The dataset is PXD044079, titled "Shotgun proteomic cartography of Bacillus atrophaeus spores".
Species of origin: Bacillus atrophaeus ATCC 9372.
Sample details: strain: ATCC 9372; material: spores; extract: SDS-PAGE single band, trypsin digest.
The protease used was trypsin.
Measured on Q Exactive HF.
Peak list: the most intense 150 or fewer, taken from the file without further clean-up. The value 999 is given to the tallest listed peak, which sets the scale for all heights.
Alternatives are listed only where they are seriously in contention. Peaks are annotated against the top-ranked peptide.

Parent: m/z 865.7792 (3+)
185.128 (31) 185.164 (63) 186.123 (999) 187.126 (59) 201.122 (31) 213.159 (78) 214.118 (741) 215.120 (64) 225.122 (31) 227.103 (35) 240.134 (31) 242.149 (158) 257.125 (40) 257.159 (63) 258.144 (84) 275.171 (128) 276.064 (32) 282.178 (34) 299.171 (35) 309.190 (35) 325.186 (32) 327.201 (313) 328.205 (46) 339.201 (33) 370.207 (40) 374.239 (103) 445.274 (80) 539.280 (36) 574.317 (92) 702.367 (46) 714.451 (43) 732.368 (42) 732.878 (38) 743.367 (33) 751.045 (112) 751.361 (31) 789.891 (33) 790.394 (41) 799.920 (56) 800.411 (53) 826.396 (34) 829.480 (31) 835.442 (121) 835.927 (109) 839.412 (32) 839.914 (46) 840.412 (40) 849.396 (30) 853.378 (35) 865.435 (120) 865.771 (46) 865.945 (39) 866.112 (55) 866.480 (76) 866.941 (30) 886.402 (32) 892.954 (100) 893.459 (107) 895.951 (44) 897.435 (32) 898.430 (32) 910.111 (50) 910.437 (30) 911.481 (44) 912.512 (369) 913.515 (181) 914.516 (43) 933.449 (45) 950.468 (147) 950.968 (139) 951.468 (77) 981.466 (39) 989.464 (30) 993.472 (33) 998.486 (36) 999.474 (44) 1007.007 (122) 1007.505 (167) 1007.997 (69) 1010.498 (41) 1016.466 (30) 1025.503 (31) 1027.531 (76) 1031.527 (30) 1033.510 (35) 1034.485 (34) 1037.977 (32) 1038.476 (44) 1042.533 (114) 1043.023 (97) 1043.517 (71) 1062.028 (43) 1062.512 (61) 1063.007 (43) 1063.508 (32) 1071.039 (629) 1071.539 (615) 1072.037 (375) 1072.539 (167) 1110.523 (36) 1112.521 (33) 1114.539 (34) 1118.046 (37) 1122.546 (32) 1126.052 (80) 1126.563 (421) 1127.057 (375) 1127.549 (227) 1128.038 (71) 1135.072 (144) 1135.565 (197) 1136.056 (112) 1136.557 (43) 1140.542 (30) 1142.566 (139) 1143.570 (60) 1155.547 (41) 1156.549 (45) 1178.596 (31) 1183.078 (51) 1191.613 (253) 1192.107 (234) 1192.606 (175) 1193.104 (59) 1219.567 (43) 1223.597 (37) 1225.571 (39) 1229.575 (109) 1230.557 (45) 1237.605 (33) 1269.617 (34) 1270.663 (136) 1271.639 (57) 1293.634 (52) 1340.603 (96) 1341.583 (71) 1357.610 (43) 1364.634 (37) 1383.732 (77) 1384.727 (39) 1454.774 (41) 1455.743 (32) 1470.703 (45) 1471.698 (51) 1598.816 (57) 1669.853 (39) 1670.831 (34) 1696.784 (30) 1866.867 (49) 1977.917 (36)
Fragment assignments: y2 +QK 275.171; y3 +V 374.239; y4 +A 445.274; y5 +E 574.317; y6 +Q 702.367; y8 +PL 912.512; y9 +D 1027.531; y10 +D 1142.566; y11 +K 1270.663; y12 +L 1383.732; y13 +A 1454.774; y15 +GS 1598.816; y15(2+) 799.920; y16 +A 1669.853; y16(2+) 835.442; y17(2+) +D 892.954; y18(2+) +D 950.468; y19(2+) +L 1007.007; y20(2+) +A 1042.533; y21(2+) +G 1071.039; y22(2+) +Q 1135.072; y23(2+) +I 1191.613; b2 +NV 214.118; b3 +I 327.201; y2-H2O 257.159; y2-NH3 258.144; y19-NH3(2+) 998.486; y20-H2O(2+) 1033.510; y21-H2O(2+) 1062.028; y21-NH3(2+) 1062.512; y22-H2O(2+) 1126.052; y22-NH3(2+) 1126.563; y23-NH3(2+) 1183.078; b3-H2O 309.190; a2 186.123; internal-AL 185.128; internal-VI-CO 185.164; internal-VI 213.159; internal-IQ 242.149; internal-QGA 257.125; internal-IQG 299.171; internal-PLQ 339.201; internal-IQGA 370.207; internal-PLQEA 539.280; a2 isotope 187.126; b2 isotope 215.120; b3 isotope 328.205; y17(2+) isotope 893.459; y8 isotope 913.515; y8 2nd isotope 914.516; y18(2+) isotope 950.968; y18(2+) 2nd isotope 951.468; y19(2+) isotope 1007.505; y21-NH3(2+) isotope 1063.007; y21-NH3(2+) 2nd isotope 1063.508; y21(2+) isotope 1071.539; y21(2+) 2nd isotope 1072.037; y21(2+) 3rd isotope 1072.539; y22-NH3(2+) isotope 1127.057; y22-NH3(2+) 2nd isotope 1127.549; y22(2+) isotope 1135.565; y10 isotope 1143.570; y23(2+) isotope 1192.107; y23(2+) 2nd isotope 1192.606; y23(2+) 3rd isotope 1193.104; y12 isotope 1384.727
Suggested sequence: NVIQGALDDAGSALKDDPLQEAVQK
Estimated confidence: near certain
Alternative assignments: nothing close
Monoisotopic mass: 2594.3188 Da; Error: -1.2 ppm; Cleavages seen: 20 of 24; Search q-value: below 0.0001; Protein match: Small acid-soluble spore protein J (BATR1942_14605, A0ABM5M152); Residues: 17-41; Measured neutral mass: 2594.316 Da; Order taken from the database: N1-V2, G11-S12, P18-L19, Q24-K25